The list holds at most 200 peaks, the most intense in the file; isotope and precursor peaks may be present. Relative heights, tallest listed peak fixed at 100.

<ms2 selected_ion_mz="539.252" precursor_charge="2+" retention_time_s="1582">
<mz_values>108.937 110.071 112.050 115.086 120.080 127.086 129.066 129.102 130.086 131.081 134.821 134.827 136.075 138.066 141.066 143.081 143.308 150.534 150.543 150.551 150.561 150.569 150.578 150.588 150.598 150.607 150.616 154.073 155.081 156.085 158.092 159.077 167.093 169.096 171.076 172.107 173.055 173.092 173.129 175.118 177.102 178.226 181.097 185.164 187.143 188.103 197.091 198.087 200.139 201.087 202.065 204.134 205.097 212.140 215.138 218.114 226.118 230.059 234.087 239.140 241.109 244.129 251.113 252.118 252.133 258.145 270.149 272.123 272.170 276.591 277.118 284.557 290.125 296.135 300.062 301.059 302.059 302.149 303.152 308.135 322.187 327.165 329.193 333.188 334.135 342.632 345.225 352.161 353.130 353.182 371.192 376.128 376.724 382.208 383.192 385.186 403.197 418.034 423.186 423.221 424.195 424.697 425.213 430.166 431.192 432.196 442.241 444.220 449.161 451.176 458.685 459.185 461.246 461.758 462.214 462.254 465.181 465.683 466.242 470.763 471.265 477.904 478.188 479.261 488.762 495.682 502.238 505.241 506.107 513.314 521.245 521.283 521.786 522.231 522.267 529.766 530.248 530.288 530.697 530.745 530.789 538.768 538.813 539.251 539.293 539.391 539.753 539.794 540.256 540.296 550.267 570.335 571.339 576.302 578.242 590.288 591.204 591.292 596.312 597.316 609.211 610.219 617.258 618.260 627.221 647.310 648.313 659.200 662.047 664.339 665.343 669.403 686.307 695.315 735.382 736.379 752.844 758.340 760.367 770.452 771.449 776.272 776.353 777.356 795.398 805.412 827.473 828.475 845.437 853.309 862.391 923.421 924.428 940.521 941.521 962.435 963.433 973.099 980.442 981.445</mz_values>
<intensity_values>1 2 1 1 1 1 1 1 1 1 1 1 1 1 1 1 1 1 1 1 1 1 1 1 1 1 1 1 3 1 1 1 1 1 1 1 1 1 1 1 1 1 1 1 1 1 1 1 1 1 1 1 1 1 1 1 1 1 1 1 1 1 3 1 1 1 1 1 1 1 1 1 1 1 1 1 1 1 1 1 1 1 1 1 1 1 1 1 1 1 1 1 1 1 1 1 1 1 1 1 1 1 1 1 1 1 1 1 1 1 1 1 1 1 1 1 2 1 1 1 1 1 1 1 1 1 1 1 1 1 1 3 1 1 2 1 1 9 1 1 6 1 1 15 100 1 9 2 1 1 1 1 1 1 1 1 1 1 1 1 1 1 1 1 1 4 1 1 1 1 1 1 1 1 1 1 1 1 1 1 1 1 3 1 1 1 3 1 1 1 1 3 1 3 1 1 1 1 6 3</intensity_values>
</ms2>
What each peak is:
| m/z | ion |
|---|---|
| 175.118 | y1 |
| 333.188 | y3 |
| 461.246 | y4 |
| 590.288 | y5 |
| 647.310 | y6 |
| 776.353 | y7 |
| 923.421 | y8 |
| 462.214 | y8²⁺ |
| 980.442 | y9 |
| 155.081 | b2 |
| 302.149 | b3 |
| 431.192 | b4 |
| 617.258 | b6 |
| 158.092 | y1-NH3 |
| 444.220 | y4-NH3 |
| 758.340 | y7-H2O |
| 962.435 | y9-H2O |
| 127.086 | a2 |
| 403.197 | a4 |
| 530.248 | precursor-H2O²⁺ |
| 539.251 | precursor²⁺ |
| 120.080 | imm(F) |
| 156.085 | b2 iso1 |
| 303.152 | b3 iso1 |
| 432.196 | b4 iso1 |
| 462.254 | y4 iso1 |
| 530.745 | precursor-H2O²⁺ iso1 |
| 539.753 | precursor²⁺ iso1 |
| 540.256 | precursor²⁺ iso2 |
| 591.292 | y5 iso1 |
| 618.260 | b6 iso1 |
| 648.313 | y6 iso1 |
| 777.356 | y7 iso1 |
| 924.428 | y8 iso1 |
| 963.433 | y9-H2O iso1 |
| 981.445 | y9 iso1 |
Peptide call: PGFEGEQGTR
Probability correct: 0.99
Molecular formula: C45H68N14O17
Monoisotopic mass: 1076.4887 Da
Bond coverage: 8 of 9
Organism: Homo sapiens
Precursor neutral mass: 1076.489 Da
Specificity: one end was not made by the enzyme
Order taken from the database: G8-T9

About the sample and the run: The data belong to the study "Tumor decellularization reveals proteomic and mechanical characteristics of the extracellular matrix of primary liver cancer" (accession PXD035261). Organism: Homo sapiens. Proteolytic enzyme: trypsin. MS/MS on Orbitrap Fusion Lumos, fragmentation by HCD.